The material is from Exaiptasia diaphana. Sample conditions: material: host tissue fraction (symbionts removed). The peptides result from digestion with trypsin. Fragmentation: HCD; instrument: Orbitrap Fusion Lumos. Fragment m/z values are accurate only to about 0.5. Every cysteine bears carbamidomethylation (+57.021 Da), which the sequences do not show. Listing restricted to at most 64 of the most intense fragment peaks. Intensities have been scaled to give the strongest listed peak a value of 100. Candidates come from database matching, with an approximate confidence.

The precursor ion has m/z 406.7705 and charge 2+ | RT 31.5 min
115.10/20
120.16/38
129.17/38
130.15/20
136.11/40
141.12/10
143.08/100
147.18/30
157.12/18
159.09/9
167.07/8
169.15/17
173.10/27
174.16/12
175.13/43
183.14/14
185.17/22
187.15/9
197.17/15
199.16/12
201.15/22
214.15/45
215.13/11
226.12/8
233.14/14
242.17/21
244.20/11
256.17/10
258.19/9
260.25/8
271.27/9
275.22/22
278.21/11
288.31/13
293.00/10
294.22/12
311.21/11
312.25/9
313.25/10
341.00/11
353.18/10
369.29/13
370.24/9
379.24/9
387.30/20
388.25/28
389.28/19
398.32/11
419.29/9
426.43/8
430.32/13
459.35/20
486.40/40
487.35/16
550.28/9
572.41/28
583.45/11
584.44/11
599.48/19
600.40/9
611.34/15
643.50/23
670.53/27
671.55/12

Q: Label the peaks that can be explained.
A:
* 115.10 = a2
* 143.08 = b2
* 157.12 = y1-H2O
* 175.13 = y1
* 214.15 = b3
* 288.31 = y2
* 369.29 = y3-H2O
* 387.30 = y3
* 486.40 = y4
* 487.35 = y4 13C
* 599.48 = y5
* 600.40 = y5 13C
* 670.53 = y6
* 671.55 = y6 13C

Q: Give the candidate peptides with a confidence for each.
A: AAALVVLR
Match confidence: 99%

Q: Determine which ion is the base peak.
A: Ion b2 is the peak at m/z 143.08: the first 2 residues (AA), charge 1+.

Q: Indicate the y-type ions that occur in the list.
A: y1, y2, y3, y4, y5 and y6.

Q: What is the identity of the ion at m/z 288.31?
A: m/z 288.31 is labelled y2, which refers to the last 2 residues (LR), charge 1+.